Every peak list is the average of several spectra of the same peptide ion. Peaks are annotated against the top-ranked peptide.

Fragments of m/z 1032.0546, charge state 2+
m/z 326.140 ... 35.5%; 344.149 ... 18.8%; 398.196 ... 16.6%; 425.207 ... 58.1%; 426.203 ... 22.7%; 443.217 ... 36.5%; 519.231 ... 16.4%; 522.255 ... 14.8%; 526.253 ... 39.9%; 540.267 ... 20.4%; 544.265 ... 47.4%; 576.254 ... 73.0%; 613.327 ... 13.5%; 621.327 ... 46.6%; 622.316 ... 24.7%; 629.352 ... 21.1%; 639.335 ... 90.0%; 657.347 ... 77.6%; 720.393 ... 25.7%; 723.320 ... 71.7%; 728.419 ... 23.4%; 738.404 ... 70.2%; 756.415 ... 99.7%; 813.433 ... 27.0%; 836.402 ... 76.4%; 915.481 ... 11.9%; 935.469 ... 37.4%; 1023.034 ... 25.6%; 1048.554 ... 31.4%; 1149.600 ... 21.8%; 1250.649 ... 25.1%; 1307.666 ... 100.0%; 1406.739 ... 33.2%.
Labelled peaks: 519.231: y5; 576.254: y6; 723.320: y7; 836.402: y8; 935.469: y9; 1048.554: y10; 1149.600: y11; 1250.649: y12; 1307.666: y13; 1406.739: y14; 344.149: b4; 443.217: b5; 544.265: b6; 657.347: b7; 756.415: b8; 813.433: b9; 326.140: b4-H2O; 425.207: b5-H2O; 526.253: b6-H2O; 639.335: b7-H2O; 738.404: b8-H2O; 629.352: a7; 728.419: a8; 1023.034: precursor-H2O(2+); 426.203: b5-H2O+i
Match: GGQTVTLVGTTLVLFGGEDAK
P(correct): 0.99
Competing matches: nothing close
Molecular formula: C91H151N23O31; Theoretical neutral mass: 2062.0946 Da; Share of listed intensity explained: 87%

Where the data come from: The sample was prepared from Zea mays. The spectra were recorded with CID fragmentation.